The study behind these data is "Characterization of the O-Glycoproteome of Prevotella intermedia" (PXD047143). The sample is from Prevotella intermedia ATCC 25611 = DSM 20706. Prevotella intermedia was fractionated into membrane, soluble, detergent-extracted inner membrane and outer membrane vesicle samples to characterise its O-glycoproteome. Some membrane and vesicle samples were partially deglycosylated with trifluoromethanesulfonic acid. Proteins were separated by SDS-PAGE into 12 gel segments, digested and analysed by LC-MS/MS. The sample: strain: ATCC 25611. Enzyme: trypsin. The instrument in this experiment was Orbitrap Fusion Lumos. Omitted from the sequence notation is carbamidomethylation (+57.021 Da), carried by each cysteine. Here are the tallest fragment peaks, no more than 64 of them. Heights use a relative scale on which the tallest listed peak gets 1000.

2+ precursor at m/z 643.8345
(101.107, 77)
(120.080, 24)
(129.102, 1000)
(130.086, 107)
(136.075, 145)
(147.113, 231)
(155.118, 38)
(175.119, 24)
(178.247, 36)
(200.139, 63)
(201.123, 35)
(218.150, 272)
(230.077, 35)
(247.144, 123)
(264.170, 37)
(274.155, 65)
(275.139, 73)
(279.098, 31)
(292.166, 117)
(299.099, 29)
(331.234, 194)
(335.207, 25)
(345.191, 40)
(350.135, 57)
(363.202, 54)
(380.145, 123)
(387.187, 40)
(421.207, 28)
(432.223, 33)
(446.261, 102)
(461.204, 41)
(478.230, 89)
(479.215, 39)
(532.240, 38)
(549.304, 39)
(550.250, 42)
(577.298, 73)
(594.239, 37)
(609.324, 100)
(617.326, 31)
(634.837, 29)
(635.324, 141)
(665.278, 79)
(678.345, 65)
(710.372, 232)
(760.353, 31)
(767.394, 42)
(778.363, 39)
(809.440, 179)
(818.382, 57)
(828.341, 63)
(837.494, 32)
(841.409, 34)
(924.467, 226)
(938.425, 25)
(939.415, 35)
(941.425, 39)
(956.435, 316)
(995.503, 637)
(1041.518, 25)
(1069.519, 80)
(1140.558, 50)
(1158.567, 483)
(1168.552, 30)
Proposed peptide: KYADVTYDIAK
Assignment confidence: very high
Modified residues: none; Chemical formula: C59H91N13O19; Share of listed intensity explained: 86%; Protein match: Phosphoribosylformylglycinamidine synthase (purL, A0A2G8IAN7); Protein positions: 574-584; Order not fixed by the main ion series: none
What each peak is: y1-H2O+ at 129.10, y9+ at 995.50, y10+ at 1158.57, b8+ at 956.44, y2+ at 218.15, y6+ at 710.37, y1+ at 147.11, y8+ at 924.47, y3+ at 331.23, y7+ at 809.44, imm(Y) at 136.08, precursor-NH3++ at 635.32, internal TYD at 380.15, b2+ at 292.17, y1-NH3+ at 130.09, y4+ at 446.26, y5+ at 609.32, b4+ at 478.23, b9+ at 1069.52, a1+ at 101.11, b2-NH3+ at 275.14, b5+ at 577.30, b2-H2O+ at 274.16, b6+ at 678.35, y2-H2O+ at 200.14, internal YAD at 350.14, b3+ at 363.20, b10+ at 1140.56, b4-NH3+ at 461.20, b3-H2O+ at 345.19, internal ADVT at 387.19, internal DVTY at 479.22, a5+ at 549.30, a2+ at 264.17, b8-NH3+ at 939.42, y2-NH3+ at 201.12, b7+ at 841.41, internal YD at 279.10, b7++ at 421.21, b8-H2O+ at 938.43, a9+ at 1041.52, a3+ at 335.21